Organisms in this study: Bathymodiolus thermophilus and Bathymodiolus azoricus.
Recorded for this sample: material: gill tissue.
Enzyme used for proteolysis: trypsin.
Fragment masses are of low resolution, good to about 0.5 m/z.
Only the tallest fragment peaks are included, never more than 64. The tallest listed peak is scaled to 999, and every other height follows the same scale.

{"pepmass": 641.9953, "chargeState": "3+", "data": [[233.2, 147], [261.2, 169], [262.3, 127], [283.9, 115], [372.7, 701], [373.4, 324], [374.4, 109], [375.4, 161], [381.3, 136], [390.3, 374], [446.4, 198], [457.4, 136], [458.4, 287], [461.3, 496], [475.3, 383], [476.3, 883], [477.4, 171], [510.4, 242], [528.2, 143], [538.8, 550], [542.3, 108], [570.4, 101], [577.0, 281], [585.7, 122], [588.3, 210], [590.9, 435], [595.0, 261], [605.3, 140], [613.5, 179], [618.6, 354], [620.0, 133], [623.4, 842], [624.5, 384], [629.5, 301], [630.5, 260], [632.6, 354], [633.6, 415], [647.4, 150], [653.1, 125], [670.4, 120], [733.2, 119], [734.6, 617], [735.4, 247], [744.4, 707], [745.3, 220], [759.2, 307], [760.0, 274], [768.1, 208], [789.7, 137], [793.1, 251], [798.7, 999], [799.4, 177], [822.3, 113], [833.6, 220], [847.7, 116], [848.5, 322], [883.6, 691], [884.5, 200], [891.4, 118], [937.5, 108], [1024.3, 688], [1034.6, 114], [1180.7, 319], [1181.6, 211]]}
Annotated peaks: {"y4": 390.3, "y5": 461.3, "y6": 647.4, "y7": 744.4, "y7^2+": 372.7, "y8": 891.4, "y8^2+": 446.4, "y9^2+": 510.4, "y10^2+": 538.8, "y11^2+": 588.3, "y12^2+": 653.1, "y13^2+": 734.6, "y14^2+": 798.7, "y15^3+": 570.4, "y16^2+": 883.6, "y17^3+": 618.6, "b5": 457.4, "b8": 848.5, "b11": 1180.7, "b11^2+": 590.9, "b14^2+": 768.1, "y7 M+1": 745.3, "b11 M+1": 1181.6}
Call: ASGIQYEVGKFPWAASGR (confidence 0.99)
Calculated monoisotopic mass: 1922.9639 Da
Precursor error: +0.1 ppm
Intensity explained: 46%
Bond coverage: 14 of 17
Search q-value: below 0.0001
Measured neutral mass: 1922.964 Da
Stretches of unproven order: A15-R18